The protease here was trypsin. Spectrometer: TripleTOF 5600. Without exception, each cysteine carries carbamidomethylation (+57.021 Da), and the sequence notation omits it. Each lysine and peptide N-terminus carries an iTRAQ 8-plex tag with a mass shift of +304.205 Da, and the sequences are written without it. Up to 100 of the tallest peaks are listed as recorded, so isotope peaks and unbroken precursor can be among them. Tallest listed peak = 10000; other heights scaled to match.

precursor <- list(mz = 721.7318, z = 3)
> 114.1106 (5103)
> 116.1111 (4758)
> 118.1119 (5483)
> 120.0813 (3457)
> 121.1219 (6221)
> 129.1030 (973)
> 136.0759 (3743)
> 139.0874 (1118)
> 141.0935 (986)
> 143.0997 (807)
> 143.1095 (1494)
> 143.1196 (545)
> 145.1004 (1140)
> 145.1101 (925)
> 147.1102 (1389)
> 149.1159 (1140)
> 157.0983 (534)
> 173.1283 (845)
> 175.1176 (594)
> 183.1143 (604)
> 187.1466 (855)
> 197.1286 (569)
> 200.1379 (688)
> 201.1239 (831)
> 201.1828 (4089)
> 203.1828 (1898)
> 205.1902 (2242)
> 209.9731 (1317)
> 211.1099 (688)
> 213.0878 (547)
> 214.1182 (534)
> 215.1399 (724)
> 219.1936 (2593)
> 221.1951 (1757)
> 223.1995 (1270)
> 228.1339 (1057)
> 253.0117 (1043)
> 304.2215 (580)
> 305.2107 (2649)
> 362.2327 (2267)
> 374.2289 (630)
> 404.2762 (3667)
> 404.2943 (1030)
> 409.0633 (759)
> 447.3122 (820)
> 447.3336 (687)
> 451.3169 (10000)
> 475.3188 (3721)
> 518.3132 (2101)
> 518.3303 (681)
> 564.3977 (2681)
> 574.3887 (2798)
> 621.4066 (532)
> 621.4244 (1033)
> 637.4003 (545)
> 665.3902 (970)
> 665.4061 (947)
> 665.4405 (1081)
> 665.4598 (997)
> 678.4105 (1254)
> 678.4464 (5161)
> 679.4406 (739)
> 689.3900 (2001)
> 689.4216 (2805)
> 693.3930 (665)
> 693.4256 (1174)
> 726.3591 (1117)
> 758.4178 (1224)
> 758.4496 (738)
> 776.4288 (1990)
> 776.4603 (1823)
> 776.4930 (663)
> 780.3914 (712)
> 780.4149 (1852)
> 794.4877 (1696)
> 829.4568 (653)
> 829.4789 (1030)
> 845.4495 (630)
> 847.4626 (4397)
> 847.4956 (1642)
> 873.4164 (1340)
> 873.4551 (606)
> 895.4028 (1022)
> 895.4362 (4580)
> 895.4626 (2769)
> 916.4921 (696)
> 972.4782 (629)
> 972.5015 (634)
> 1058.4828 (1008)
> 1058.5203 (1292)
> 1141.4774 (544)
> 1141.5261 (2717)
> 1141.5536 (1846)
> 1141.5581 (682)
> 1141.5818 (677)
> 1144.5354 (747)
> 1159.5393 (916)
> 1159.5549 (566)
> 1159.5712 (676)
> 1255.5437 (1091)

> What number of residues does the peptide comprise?
Number of residues: 14.

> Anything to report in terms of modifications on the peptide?
Modifications to report: none.

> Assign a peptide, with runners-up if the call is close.
VNFDDYTVNLGGLK
Posterior probability: 99%

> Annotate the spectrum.
reporter 114.1106
reporter 116.1111
reporter 118.1119
reporter 121.1219
imm. Y 136.0759
int LGG 228.1339
intact tag 305.2107
b1 404.2762
y1 451.3169
b2 518.3303
y2 564.3977
y3 621.4244
a3 637.4003
b3 665.3902
y4 678.4464
b4 780.4149
b5 895.4362
b6 1058.5203
b7-H2O 1141.5536
b7 1159.5549

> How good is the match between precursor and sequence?
Since the calculated m/z is 721.7350, the error works out to -4.5 ppm.

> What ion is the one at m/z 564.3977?
Ion y2 is the peak at m/z 564.3977: the last 2 residues (LK), charge 1+.